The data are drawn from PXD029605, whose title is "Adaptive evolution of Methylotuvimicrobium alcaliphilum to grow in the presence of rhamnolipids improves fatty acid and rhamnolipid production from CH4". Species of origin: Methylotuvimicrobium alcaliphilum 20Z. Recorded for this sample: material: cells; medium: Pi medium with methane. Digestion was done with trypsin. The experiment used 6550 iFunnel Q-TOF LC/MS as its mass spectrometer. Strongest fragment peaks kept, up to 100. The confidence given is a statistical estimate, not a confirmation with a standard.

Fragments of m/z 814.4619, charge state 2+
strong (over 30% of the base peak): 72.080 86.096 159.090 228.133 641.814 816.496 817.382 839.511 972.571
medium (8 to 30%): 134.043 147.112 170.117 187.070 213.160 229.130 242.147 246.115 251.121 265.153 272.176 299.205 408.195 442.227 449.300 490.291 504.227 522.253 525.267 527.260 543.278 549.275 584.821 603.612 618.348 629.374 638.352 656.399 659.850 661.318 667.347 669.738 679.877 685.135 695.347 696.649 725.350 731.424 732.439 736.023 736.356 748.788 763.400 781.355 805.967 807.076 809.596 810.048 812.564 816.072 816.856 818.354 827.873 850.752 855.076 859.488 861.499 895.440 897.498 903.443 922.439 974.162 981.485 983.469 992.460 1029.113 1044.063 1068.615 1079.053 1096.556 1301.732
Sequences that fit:
- LNVDTIIQLGAELTK, probability 99%
Explained intensity: 33%
Bonds covered: 10 of 14
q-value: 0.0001
Source protein: Cell division protein FtsZ (ftsZ, G4SWM7)
Protein's organism: Methylotuvimicrobium alcaliphilum
Ion assignments: L/I immonium = 86.096 | b2 = 228.133 | y9 = 972.571 | V immonium = 72.080 | y6 = 618.348 | b5 = 543.278 | b4 = 442.227 | y8 = 859.488 | a3 = 299.205 | y1 = 147.112 | b5-H2O = 525.267 | y10-NH3 = 1068.615 | precursor-NH3(2+) = 805.967 | b8 = 897.498 | b6-H2O = 638.352 | y7 = 731.424 | int LGA = 242.147 | y4 = 490.291 | y12 = 1301.732